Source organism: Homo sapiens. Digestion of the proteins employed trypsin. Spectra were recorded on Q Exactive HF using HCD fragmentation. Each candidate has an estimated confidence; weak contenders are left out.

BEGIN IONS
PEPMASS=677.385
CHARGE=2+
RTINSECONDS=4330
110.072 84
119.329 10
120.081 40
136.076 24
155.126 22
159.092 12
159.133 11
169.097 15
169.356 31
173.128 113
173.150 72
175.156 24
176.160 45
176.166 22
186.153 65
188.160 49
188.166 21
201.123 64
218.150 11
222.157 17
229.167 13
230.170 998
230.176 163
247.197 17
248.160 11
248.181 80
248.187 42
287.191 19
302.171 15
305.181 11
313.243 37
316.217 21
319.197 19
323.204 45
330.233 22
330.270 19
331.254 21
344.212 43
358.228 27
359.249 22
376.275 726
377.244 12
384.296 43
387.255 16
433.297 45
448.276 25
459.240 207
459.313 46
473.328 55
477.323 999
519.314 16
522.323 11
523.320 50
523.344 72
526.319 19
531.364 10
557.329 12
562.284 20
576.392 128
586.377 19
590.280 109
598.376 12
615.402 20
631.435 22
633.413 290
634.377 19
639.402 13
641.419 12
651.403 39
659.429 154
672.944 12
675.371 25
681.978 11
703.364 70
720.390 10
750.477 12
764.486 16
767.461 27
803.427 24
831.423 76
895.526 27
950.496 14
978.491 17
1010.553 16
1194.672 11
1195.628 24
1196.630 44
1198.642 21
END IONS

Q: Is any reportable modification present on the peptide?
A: Affirmative: a TMT 6/10/11-plex tag on the N-terminus and a TMT 6/10/11-plex tag on K7.

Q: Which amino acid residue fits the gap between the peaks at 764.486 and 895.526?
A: The two peaks differ by 131.040; this matches methionine (M), residue mass 131.040.

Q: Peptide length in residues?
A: 7 amino acid residues.

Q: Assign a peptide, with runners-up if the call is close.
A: (tmt)-NDMLQFK(tmt)
Posterior probability: 0.99

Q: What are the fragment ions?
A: 230.170 is intact tag, 376.275 is y1, 459.240 is b2, 590.280 is b3, 831.423 is b5, 523.344 is y2, 703.364 is b4, 344.212 is b1, 120.081 is imm. F, 651.403 is y3, 895.526 is y5, 675.371 is a4, 803.427 is a5, 359.249 is y1-NH3, 316.217 is a1, 562.284 is a3, 634.377 is y3-NH3, 978.491 is b6, 764.486 is y4, 1010.553 is y6, 950.496 is a6